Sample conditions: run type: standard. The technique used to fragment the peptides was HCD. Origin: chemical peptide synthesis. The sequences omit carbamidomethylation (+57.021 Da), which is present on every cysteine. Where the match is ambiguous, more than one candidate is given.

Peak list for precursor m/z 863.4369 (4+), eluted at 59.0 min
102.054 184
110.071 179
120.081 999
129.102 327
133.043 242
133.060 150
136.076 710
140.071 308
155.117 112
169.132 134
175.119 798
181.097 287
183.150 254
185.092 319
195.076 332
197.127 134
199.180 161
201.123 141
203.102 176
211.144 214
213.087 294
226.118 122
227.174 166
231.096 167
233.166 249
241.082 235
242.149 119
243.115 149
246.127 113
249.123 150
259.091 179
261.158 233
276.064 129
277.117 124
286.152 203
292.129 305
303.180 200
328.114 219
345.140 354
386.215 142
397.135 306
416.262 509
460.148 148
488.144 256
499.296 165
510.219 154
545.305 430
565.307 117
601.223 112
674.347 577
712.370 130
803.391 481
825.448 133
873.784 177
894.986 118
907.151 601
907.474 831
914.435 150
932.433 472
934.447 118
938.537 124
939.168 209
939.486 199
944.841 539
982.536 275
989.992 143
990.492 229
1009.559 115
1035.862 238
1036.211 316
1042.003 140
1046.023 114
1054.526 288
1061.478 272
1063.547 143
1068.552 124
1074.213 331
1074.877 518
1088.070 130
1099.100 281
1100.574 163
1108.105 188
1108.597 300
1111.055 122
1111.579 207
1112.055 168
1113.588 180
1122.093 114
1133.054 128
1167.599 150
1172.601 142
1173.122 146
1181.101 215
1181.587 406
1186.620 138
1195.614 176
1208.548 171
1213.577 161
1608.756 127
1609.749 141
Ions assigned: 175.119 = y1, 303.180 = y2, 416.262 = y3, 545.305 = y4, 674.347 = y5, 803.391 = y6, 932.433 = y7, 1061.478 = y8, 1208.548 = y9, 1608.756 = y13, 939.486 = y15++, 989.992 = y16++, 1054.526 = y17++, 1111.055 = y18++, 1167.599 = y19++, 907.151 = y22+++, 944.841 = y23+++, 982.536 = y24+++, 1035.862 = y25+++, 1074.213 = y26+++, 231.096 = b2, 1122.093 = b19++, 1195.614 = b20++, 286.152 = y2-NH3, 914.435 = y7-H2O, 1046.023 = y17-NH3++, 213.087 = b2-H2O, 328.114 = b3-H2O, 488.144 = b4-H2O, 601.223 = b5-H2O, 1213.577 = b10-NH3, 1063.547 = b18-H2O++, 1113.588 = b19-NH3++, 1186.620 = b20-H2O++, 102.054 = a1, 203.102 = a2, 199.180 = int. LL-CO, 227.174 = int. LL, 241.082 = int. EE-H2O, 242.149 = int. LQ, 249.123 = int. FE-CO, 259.091 = int. EE, 276.064 = int. DC, 277.117 = int. FE, 386.215 = int. TQR, 499.296 = int. LTQR, 120.081 = Imm-F, 133.043 = Imm-C(cam), 990.492 = y16++ isotope, 1609.749 = y13 isotope
Sequence: ETDCLLTQRLIETLRPFGVFEEEEELQR (prob. 99%)
PTMs: only the fixed ones
Formula: C150H240N40O51S
Theoretical neutral mass: 3449.7137 Da
Error: +1.4 ppm
Observed mass: 3449.718 Da